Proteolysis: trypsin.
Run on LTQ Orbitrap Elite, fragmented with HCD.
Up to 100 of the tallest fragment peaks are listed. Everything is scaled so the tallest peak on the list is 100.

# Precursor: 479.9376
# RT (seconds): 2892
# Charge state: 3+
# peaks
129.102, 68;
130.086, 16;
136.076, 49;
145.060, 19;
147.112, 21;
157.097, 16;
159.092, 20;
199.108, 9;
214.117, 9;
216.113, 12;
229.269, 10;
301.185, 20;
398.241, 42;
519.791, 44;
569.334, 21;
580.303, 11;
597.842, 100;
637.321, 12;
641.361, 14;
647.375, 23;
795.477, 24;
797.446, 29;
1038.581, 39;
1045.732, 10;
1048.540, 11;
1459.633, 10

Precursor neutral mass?
1436.791 Da, from (m/z − 1.00728) × 3.

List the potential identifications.
SGVGVGWIRQPPGK
Match probability: 0.99

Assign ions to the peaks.
129.102  y1-H2O
130.086  y1-NH3
145.060  b2
147.112  y1
157.097  int GV
159.092  imm(W)
214.117  int GVG
301.185  y3
398.241  y4
519.791  y9++
569.334  y10++
597.842  y11++
647.375  y12++
795.477  y7
1038.581  y9